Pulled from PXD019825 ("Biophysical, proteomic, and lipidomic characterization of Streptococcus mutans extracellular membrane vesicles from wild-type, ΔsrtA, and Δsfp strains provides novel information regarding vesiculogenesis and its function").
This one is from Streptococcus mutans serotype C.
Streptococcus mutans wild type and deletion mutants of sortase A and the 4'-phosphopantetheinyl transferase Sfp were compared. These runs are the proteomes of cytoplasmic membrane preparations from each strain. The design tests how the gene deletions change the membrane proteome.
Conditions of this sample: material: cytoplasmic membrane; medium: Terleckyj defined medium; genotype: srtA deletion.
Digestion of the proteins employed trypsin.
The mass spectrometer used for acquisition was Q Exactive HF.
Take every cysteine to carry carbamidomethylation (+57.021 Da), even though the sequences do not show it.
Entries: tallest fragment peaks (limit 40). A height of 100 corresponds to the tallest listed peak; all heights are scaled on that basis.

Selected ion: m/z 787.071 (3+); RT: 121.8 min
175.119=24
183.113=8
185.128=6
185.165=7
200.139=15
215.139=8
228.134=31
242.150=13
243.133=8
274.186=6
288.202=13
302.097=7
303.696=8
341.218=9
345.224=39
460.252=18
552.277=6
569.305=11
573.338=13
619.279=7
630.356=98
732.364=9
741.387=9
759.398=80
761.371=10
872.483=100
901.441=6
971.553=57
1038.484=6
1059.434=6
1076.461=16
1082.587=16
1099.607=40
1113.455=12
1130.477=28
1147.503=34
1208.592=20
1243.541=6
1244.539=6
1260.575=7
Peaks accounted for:
y(1)	175.12
y(2)	274.19
y(3)	345.22
y(4)	460.25
y(5)	573.34
y(6)	630.36
y(7)	759.40
y(8)	872.48
y(9)	971.55
y(10)	1099.61
b(2)	228.13
b(3)	341.22
b(5)	569.31
b(6)	732.36
b(9)	1076.46
b(10)	1147.50
b(11)	1260.58
y(7)-H2O	741.39
y(10)-NH3	1082.59
b(5)-NH3	552.28
b(9)-NH3	1059.43
b(10)-NH3	1130.48
a(2)	200.14
int. AI	185.13
int. LE-CO	215.14
int. IQ	242.15
int. LE	243.13
int. DDA	302.10
Plausible peptides:
1) ININNYNDDAIQVLEGLDAVR (almost certain, 99%)
Modifications: none
Molecular formula: C101H163N29O36
Monoisotopic mass: 2358.1816 Da
Share of listed intensity explained: 87%
Backbone bonds with an ion: 16 of 20
From protein: DNA topoisomerase 4 subunit B (parE, A0AAX1K4A9)
Location: 6-26